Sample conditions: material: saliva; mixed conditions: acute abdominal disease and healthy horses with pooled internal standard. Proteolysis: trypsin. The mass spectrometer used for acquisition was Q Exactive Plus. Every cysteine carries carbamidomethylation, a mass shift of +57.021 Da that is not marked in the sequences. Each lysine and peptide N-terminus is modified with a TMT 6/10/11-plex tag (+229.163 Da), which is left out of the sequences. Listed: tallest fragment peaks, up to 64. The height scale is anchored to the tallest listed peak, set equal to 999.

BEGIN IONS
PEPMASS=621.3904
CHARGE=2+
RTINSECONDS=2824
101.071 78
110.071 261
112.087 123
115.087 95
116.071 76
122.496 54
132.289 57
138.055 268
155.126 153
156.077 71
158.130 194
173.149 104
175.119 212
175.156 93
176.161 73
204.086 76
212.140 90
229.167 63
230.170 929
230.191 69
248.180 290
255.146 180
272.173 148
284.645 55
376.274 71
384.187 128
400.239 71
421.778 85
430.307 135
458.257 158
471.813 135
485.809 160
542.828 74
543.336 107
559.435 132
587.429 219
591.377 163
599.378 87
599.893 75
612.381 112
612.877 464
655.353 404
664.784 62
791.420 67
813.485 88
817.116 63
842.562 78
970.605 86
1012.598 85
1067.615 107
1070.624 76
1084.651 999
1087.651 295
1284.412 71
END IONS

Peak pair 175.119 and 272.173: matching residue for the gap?
Observed difference: 97.054. Matching residue: proline (P). Residue mass: 97.053.

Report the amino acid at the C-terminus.
R, arginine.

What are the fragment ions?
101.07 Q immonium, 112.09 R-NH3 immonium, 175.12 y1, 230.17 cleaved tag, 255.15 y2-NH3, 272.17 y2, 384.19 int(PTGQ), 421.78 b4^2+, 485.81 b5^2+, 559.44 a1, 587.43 b1, 612.38 p-H2O^2+, 612.88 p-NH3^2+, 655.35 y6, 970.61 b5

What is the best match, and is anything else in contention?
KPTGQPR
Confidence in the match: good
Could also be: none found